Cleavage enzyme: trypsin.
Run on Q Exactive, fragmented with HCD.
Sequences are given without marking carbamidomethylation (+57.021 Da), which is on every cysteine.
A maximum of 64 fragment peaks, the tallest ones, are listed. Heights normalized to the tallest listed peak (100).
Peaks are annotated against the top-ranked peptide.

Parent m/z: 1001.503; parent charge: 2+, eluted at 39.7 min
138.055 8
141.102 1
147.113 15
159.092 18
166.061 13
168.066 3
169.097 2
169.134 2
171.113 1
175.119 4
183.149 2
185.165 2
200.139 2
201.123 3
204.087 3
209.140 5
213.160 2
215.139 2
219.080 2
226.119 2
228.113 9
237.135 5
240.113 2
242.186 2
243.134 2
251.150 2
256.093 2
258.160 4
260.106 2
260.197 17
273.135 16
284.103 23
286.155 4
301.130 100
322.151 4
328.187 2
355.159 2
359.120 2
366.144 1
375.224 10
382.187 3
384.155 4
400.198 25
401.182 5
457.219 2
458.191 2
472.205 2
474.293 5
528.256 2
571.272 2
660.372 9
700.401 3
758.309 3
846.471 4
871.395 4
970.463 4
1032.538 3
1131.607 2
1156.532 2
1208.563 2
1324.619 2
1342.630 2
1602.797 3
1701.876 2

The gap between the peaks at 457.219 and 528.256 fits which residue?
Delta = 71.037; match: alanine (A) (residue mass 71.037).

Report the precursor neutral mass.
Multiplying (m/z − 1.00728) by 2 gives a neutral mass of 2000.991 Da.

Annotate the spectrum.
301.130: b2 | 400.198: b3 | 159.092: Imm-W | 260.197: y2 | 273.135: a2 | 147.113: y1 | 375.224: y3 | 660.372: y5 | 474.293: y4 | 237.135: int(HV) | 401.182: int(WVD) | 209.140: int(HV-28) | 286.155: int(VW) | 871.395: b8 | 970.463: b9 | 846.471: y7 | 258.160: int(VW-28) | 758.309: b7 | 1602.797: y15 | 382.187: b3-18 | 1032.538: y9 | 528.256: b5 | 185.165: int(LV-28) | 242.186: y2-18 | 1324.619: b13-18 | 359.120: int(GADD) | 457.219: b4 | 1342.630: b13 | 328.187: int(DLV) | 1131.607: y10 | 213.160: int(LV) | 1156.532: b11 | 1701.876: y16 | 171.113: int(VA)

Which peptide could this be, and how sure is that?
1. YHVGADDLVADSVWVDIK - 99%

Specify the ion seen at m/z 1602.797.
What appears at m/z 1602.797 is y15, namely the last 15 residues (GADDLVADSVWVDIK), charge 1+.

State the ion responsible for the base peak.
At m/z 301.130 the ion is b2, which denotes the first 2 residues (YH), charge 1+.

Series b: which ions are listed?
b2, b3, b4, b5, b7, b8, b9, b11 and b13.